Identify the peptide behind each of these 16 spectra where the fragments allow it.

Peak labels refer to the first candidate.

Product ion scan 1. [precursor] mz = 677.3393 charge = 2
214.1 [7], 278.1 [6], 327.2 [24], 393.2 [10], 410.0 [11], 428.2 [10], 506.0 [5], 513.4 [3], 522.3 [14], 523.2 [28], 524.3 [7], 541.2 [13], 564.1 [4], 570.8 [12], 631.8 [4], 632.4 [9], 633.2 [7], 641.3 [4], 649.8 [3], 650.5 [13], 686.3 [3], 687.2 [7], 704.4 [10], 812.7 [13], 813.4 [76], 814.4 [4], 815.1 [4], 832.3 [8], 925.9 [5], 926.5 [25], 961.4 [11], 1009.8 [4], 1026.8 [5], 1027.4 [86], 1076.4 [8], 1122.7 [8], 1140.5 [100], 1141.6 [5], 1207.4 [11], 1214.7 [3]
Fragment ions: b2 at 214.1, y2 at 278.1, b3 at 327.2, y3 at 393.2, b4-H2O at 410.0, b4 at 428.2, a5 at 513.4, y4 at 522.3, b5-H2O at 523.2, b5 at 541.2, y9^2 at 570.8, y5 at 650.5, b6-H2O at 686.3, b6-NH3 at 687.2, b6 at 704.4, y6 at 813.4, b7 at 832.3, y7 at 926.5, b8 at 961.4, y8 at 1027.4, b9 at 1076.4, y9 at 1140.5, y9 iso1 at 1141.6, b10 at 1207.4
ID: NVITLYQEN[+0.9840]MK - almost certain, 99%
Share of listed intensity explained: 85%; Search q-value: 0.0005

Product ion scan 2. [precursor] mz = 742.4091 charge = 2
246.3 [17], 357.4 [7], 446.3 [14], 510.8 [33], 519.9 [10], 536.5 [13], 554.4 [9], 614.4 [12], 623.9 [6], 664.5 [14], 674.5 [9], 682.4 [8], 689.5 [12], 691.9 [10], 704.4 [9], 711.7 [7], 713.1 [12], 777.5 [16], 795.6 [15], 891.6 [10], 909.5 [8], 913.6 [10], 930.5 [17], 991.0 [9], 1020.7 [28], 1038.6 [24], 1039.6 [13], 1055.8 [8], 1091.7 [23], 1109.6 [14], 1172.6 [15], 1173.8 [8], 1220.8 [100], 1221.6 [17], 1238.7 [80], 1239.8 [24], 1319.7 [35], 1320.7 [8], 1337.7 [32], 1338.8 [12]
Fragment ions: y2 at 246.3, y3-H2O at 357.4, y4 at 446.3, b8-H2O^2 at 510.8, b8^2 at 519.9, b4 at 554.4, b5-H2O at 664.5, b5 at 682.4, y6 at 689.5, b6-H2O at 777.5, b6 at 795.6, b7-H2O at 891.6, b7 at 909.5, y8 at 930.5, b8 at 1038.6, b8 iso1 at 1039.6, b9-H2O at 1091.7, b9 at 1109.6, y10 at 1172.6, b10-H2O at 1220.8, b10 at 1238.7, b10 iso1 at 1239.8, b11-H2O at 1319.7, b11 at 1337.7, b11 iso1 at 1338.8
ID: [+42.0106]-LRLEQLNEAEVK - highly likely, 90%
Share of listed intensity explained: 77%; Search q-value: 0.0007

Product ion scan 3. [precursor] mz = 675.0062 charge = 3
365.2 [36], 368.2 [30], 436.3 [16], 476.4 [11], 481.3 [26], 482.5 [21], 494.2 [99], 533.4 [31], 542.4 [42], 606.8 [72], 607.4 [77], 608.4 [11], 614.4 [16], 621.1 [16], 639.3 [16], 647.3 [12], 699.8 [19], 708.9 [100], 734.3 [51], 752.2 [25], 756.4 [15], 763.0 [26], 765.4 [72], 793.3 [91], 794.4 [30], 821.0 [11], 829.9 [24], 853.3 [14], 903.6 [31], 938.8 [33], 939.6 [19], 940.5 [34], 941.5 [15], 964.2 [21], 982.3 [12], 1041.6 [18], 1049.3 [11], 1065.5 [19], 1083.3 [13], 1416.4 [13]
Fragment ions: y3 at 365.2, b3 at 368.2, b4 at 481.3, y4 at 494.2, b10-H2O^2 at 533.4, b10^2 at 542.4, b11-H2O^2 at 606.8, y5 at 607.4, y5 iso1 at 608.4, b6 at 639.3, b13-H2O^2 at 699.8, b13^2 at 708.9, b14-H2O^2 at 756.4, y14-H2O^2 at 763.0, b14^2 at 765.4, y7 at 793.3, y7 iso1 at 794.4, b15-H2O^2 at 821.0, b15^2 at 829.9, b16^2 at 903.6, b17^2 at 938.8, y8 at 940.5, y8 iso1 at 941.5, y9 at 1041.6
ID: [+26.0157]-VNQIGTLTETFDAIEM[+15.9949]AK - highly likely, 85%
Share of listed intensity explained: 77%; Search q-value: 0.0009

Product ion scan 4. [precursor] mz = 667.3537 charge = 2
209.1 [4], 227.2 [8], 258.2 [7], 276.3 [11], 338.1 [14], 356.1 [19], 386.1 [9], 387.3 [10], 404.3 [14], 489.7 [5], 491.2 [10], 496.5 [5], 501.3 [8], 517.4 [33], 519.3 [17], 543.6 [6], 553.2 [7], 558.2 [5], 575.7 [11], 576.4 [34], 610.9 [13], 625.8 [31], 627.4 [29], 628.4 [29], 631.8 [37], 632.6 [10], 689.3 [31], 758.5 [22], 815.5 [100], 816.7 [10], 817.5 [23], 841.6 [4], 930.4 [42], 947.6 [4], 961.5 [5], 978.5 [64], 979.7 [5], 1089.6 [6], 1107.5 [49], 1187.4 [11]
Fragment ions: b2-H2O at 209.1, b2 at 227.2, y2-H2O at 258.2, y2 at 276.3, b3-H2O at 338.1, b3 at 356.1, y3-H2O at 386.1, y3-NH3 at 387.3, y3 at 404.3, y8^2 at 489.7, a4 at 491.2, b4-H2O at 501.3, y4 at 517.4, b4 at 519.3, b5-H2O at 558.2, b5 at 576.4, y5-H2O at 627.4, b6 at 689.3, y6 at 758.5, y7 at 815.5, y7 iso1 at 816.7, b7 at 817.5, b8 at 930.4, y8-NH3 at 961.5, y8 at 978.5, y8 iso1 at 979.7, y9-H2O at 1089.6, y9 at 1107.5, b10 at 1187.4
ID: [+26.0157]-LSEYGLQLQEK - highly likely, 85%
Share of listed intensity explained: 79%; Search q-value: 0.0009

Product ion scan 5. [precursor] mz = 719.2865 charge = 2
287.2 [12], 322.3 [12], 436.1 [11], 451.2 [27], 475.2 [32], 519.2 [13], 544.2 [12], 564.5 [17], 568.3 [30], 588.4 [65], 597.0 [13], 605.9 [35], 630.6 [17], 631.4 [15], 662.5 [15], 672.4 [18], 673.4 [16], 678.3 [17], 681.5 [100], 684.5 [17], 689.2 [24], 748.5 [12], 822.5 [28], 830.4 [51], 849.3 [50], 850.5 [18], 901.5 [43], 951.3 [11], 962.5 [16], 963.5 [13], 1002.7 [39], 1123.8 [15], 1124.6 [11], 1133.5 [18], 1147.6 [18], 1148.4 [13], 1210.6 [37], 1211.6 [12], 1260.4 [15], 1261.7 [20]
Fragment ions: b2-H2O at 287.2, b3 at 436.1, y8^2 at 451.2, b4-H2O at 519.2, y5 at 568.3, y7 at 830.4, y8 at 901.5, y9 at 1002.7, y10 at 1133.5
ID: [+42.0106]-M[+15.9949]DMTADFSNYGK - less likely, 35%

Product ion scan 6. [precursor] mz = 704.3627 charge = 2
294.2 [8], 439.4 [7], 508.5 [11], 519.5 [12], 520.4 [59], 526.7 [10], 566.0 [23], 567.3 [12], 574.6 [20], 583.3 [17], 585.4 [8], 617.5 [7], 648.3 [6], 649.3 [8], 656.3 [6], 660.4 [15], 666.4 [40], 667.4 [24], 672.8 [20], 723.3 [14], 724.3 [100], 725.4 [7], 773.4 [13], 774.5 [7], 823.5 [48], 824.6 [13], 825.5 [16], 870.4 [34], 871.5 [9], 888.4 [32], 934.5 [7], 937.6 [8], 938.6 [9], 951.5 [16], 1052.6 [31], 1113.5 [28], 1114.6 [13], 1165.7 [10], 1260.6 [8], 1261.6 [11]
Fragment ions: b4-H2O at 439.4, y4 at 520.4, y9^2 at 526.7, b5-H2O at 567.3, y10^2 at 583.3, b5 at 585.4, y5-H2O at 649.3, b6-H2O at 666.4, y6 at 724.3, y6 iso1 at 725.4, y7 at 823.5, y7 iso1 at 824.6, b8 at 888.4, y8-NH3 at 934.5, y8 at 951.5, y9 at 1052.6, y10 at 1165.7, y11-H2O at 1260.6, b11 at 1261.6
ID: ELLTQVGM[+15.9949]PFQ[+0.9840]K - highly likely, 95%
Share of listed intensity explained: 60%; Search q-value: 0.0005

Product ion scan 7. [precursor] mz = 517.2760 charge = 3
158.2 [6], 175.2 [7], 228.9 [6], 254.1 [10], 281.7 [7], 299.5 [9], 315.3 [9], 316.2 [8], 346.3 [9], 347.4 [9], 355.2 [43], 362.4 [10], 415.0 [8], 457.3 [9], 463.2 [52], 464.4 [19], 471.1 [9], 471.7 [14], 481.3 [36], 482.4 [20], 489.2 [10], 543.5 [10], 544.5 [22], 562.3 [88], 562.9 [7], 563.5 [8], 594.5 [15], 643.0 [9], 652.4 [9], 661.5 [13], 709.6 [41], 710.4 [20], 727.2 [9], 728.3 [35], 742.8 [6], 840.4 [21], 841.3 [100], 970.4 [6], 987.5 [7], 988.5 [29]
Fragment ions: y5^2 at 281.7, y6^2 at 355.2, y4 at 463.2, y4 iso1 at 464.4, b5-NH3 at 481.3, b10^2 at 544.5, y5 at 562.3, b12-H2O^2 at 643.0, y12^2 at 661.5, b7 at 728.3, b8 at 841.3, b9-H2O at 970.4, b9 at 988.5
ID: VQ[+0.9840]LVGDDLFVTNTK - highly likely, 85%
Share of listed intensity explained: 60%; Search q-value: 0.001

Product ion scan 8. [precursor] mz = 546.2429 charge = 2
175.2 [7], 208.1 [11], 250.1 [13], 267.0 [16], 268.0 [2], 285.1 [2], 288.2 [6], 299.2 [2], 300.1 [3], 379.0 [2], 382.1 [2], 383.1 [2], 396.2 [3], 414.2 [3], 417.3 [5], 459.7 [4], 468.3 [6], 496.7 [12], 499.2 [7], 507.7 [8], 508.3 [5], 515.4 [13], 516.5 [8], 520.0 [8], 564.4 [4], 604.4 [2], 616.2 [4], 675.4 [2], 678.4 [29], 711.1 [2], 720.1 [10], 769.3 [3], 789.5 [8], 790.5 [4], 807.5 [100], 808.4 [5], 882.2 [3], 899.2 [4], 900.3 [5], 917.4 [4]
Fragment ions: y1 at 175.2, b2 at 285.1, y2 at 288.2, b3-H2O at 396.2, b3 at 414.2, y3 at 417.3, y7^2 at 468.3, y4 at 564.4, b5 at 675.4, y5 at 678.4, y6-H2O at 789.5, y6 at 807.5, y6 iso1 at 808.4, b7 at 917.4
ID: [+42.0106]-NQENM[+15.9949]EIR - more likely than not, 80%

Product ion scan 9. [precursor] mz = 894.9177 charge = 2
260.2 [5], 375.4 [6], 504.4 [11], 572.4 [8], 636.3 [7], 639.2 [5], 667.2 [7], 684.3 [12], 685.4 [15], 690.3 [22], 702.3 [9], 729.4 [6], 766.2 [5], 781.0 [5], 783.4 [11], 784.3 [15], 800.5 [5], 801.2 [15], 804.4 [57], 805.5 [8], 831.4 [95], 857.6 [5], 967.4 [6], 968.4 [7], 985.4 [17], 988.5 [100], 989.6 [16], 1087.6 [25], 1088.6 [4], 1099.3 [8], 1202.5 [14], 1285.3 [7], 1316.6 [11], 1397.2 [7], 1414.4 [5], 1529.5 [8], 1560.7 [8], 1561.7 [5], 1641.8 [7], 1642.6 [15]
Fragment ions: y2 at 260.2, y4 at 504.4, b6-H2O at 684.3, y5 at 690.3, b6 at 702.3, y13^2 at 781.0, b7-H2O at 783.4, b7-NH3 at 784.3, b7 at 801.2, y6 at 804.4, y6 iso1 at 805.5, b9-H2O at 967.4, b9-NH3 at 968.4, b9 at 985.4, y8 at 988.5, y8 iso1 at 989.6, y9 at 1087.6, y9 iso1 at 1088.6, b10 at 1099.3, y10 at 1202.5, y11 at 1316.6, b13 at 1529.5, y13 at 1560.7, y13 iso1 at 1561.7, b14 at 1642.6
ID: VQ[+0.9840]DENDVLANWEDIK - highly likely, 95%
Share of listed intensity explained: 68%; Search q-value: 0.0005

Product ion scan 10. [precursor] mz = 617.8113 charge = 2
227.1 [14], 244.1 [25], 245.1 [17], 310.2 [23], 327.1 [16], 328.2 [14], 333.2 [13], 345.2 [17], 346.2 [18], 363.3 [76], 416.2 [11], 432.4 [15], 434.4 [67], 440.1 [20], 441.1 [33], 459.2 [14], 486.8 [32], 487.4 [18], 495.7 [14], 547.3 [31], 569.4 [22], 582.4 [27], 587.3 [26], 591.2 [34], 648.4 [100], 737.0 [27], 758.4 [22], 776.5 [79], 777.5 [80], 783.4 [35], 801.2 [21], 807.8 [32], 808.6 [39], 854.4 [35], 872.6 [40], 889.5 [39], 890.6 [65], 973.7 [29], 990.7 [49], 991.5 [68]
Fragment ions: b2-H2O at 227.1, b2 at 245.1, y3-H2O at 345.2, b3 at 346.2, y3 at 363.3, y4-H2O at 416.2, y4 at 434.4, b4 at 459.2, y5 at 547.3, b5-H2O at 569.4, b5 at 587.3, y6 at 648.4, y7-H2O at 758.4, y7 at 776.5, b8 at 872.6, y8 at 889.5, y9 at 990.7
ID: DQ[+0.9840]TLQTIASEK - more likely than not, 65%; or DQTLQ[+0.9840]TIASEK - less likely, 25%

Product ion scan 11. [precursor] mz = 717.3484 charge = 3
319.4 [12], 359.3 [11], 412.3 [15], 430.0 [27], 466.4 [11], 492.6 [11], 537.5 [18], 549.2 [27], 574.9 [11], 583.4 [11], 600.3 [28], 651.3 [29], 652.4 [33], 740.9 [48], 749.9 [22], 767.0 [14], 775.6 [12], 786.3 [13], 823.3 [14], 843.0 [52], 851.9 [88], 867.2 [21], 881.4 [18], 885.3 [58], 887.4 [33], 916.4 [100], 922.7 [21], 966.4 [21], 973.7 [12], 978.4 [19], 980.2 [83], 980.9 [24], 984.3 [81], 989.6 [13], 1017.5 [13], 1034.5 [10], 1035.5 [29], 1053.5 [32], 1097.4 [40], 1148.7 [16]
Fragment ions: y3 at 319.4, b4 at 359.3, y4 at 466.4, b11^2 at 492.6, y5 at 537.5, b12^2 at 549.2, y12-H2O^2 at 574.9, b7 at 600.3, y6 at 652.4, b17-H2O^2 at 740.9, b17^2 at 749.9, y16-H2O^2 at 767.0, b9 at 786.3, b19^2 at 843.0, y9 at 881.4, b10 at 885.3, b20^2 at 916.4, y10-H2O at 978.4, y21^2 at 989.6, y11 at 1053.5, b12 at 1097.4
ID: TADAAGLDAVVLGDGTADAFN[+0.9840]GK - highly likely, 95%
Share of listed intensity explained: 51%; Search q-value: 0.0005

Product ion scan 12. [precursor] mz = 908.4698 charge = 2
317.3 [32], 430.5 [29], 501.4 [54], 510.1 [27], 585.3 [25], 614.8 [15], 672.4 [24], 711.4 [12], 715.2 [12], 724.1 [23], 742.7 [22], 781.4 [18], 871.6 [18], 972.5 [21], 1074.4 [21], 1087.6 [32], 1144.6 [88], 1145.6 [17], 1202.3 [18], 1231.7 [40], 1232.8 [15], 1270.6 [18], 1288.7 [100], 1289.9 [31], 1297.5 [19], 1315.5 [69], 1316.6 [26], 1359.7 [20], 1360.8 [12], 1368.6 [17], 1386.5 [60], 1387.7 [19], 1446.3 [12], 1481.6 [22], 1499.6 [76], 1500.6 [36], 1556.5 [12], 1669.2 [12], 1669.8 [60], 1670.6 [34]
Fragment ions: y3 at 317.3, y4 at 430.5, y5 at 501.4, b5-H2O at 510.1, b6 at 585.3, b7 at 672.4, b8-H2O at 711.4, y15^2 at 724.1, y7 at 742.7, y16^2 at 781.4, y8 at 871.6, y9 at 972.5, b11 at 1074.4, y10 at 1087.6, y11 at 1144.6, y11 iso1 at 1145.6, b12 at 1202.3, y12 at 1231.7, y12 iso1 at 1232.8, y13-H2O at 1270.6, y13 at 1288.7, y13 iso1 at 1289.9, b13-H2O at 1297.5, b13 at 1315.5, b13 iso1 at 1316.6, y14 at 1359.7, y14 iso1 at 1360.8, b14-H2O at 1368.6, b14 at 1386.5, b15-H2O at 1481.6, b15 at 1499.6, b15 iso1 at 1500.6, b16 at 1556.5, b17 at 1669.8, b17 iso1 at 1670.6
ID: [+42.0106]-VLDSAGSGDTEQIALGIK - highly likely, 90%
Share of listed intensity explained: 94%; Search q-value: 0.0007

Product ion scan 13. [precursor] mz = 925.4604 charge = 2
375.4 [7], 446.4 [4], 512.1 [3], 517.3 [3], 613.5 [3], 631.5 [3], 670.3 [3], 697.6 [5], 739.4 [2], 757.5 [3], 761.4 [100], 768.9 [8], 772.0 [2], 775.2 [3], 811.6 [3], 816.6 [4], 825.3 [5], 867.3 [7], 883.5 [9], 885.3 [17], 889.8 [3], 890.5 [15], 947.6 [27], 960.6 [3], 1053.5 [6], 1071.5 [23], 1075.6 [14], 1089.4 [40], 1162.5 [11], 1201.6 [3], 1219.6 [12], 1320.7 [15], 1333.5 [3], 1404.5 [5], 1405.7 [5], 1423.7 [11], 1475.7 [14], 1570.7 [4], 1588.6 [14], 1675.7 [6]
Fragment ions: y3 at 375.4, y4 at 446.4, b5-H2O at 512.1, y5 at 517.3, b6-H2O at 613.5, b6 at 631.5, b7-H2O at 670.3, b8-H2O at 757.5, y7 at 761.4, y15^2 at 768.9, b8 at 775.2, y16-H2O^2 at 816.6, b9-H2O at 885.3, y8 at 890.5, y9 at 947.6, b10 at 960.6, b11-H2O at 1071.5, y10 at 1075.6, b11 at 1089.4, y11 at 1162.5, y12-H2O at 1201.6, y12 at 1219.6, y13 at 1320.7, b13 at 1333.5, b14 at 1404.5, y14-H2O at 1405.7, y14 at 1423.7, b15 at 1475.7, b16-H2O at 1570.7, b16 at 1588.6, b17 at 1675.7
ID: VTILCTGSQGEPM[+15.9949]AALSR - almost certain, 99%
Share of listed intensity explained: 90%; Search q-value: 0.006

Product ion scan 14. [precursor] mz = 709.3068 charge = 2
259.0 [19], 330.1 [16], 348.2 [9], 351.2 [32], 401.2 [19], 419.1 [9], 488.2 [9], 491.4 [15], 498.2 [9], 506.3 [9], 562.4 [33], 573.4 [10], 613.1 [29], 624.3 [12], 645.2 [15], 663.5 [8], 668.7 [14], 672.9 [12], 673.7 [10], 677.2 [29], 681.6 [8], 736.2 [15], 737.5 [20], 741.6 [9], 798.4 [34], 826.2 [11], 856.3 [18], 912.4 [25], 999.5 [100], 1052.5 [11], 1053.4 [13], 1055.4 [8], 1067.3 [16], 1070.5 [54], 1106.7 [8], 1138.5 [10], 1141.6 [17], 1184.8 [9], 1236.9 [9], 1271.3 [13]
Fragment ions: b2-H2O at 259.0, b3-H2O at 330.1, b3 at 348.2, y3 at 351.2, b4-H2O at 401.2, b4 at 419.1, b5-H2O at 488.2, y4 at 498.2, b5 at 506.3, y11-H2O^2 at 562.4, y5 at 613.1, b7 at 677.2, y6 at 741.6, y7 at 798.4, y8 at 912.4, y9 at 999.5, y10-H2O at 1052.5, y10-NH3 at 1053.4, b10 at 1067.3, y10 at 1070.5, b11-H2O at 1106.7, y11 at 1141.6, b12 at 1271.3
ID: [+42.0106]-SFAASNGQDFGM[+15.9949]K - highly likely, 85%
Share of listed intensity explained: 72%; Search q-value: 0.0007

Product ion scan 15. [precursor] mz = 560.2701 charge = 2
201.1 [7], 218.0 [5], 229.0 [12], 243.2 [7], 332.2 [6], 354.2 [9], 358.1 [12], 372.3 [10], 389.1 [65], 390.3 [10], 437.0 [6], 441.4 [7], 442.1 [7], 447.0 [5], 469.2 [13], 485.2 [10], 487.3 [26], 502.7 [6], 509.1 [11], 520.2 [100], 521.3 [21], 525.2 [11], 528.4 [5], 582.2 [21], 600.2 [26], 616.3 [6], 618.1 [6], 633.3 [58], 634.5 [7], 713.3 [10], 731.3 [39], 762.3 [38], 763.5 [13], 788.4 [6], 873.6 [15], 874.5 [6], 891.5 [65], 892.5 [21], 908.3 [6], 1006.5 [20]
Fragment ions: y2 at 218.0, b2 at 229.0, y3 at 332.2, b3 at 358.1, y4 at 389.1, y4 iso1 at 390.3, b4-H2O at 469.2, b4 at 487.3, y5 at 520.2, y5 iso1 at 521.3, b5-H2O at 582.2, b5 at 600.2, y6-NH3 at 616.3, y6 at 633.3, y6 iso1 at 634.5, b6-H2O at 713.3, b6 at 731.3, y7 at 762.3, y7 iso1 at 763.5, b7 at 788.4, y8 at 891.5, y8 iso1 at 892.5, y9 at 1006.5
ID: LDQ[+0.9840]EIMGNAK - almost certain, 99%
Share of listed intensity explained: 82%; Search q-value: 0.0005

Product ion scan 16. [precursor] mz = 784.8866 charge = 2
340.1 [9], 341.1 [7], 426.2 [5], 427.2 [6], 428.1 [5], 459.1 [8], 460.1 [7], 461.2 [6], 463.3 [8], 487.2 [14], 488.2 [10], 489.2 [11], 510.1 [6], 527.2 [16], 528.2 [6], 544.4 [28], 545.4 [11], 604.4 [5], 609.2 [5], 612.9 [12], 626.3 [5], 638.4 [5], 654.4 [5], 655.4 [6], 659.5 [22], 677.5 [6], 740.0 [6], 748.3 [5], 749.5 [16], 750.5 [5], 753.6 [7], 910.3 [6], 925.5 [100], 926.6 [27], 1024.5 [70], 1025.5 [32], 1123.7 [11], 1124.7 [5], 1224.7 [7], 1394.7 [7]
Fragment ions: y8^2 at 463.3, b5-H2O at 527.2, y5 at 544.4, y11^2 at 612.9, b6-H2O at 626.3, y6 at 659.5, y12^2 at 677.5, y8 at 925.5, y8 iso1 at 926.6, y9 at 1024.5, y10 at 1123.7, y10 iso1 at 1124.7, y11 at 1224.7, b13 at 1394.7
ID: TNQ[+0.9840]TVVHEDNAAIR - highly likely, 90%; or TN[+0.9840]QTVVHEDNAAIR - less likely, 5%
Share of listed intensity explained: 61%; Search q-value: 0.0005

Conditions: Sampled organism(s): Bacillus subtilis subsp. subtilis str. 168. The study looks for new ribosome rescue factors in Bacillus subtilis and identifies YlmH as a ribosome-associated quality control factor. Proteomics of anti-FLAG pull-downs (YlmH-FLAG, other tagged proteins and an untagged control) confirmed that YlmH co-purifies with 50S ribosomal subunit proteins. Digestion protease: trypsin. Instrument used: Q Exactive Plus. MS2 resolution: low (0.5 m/z tolerance).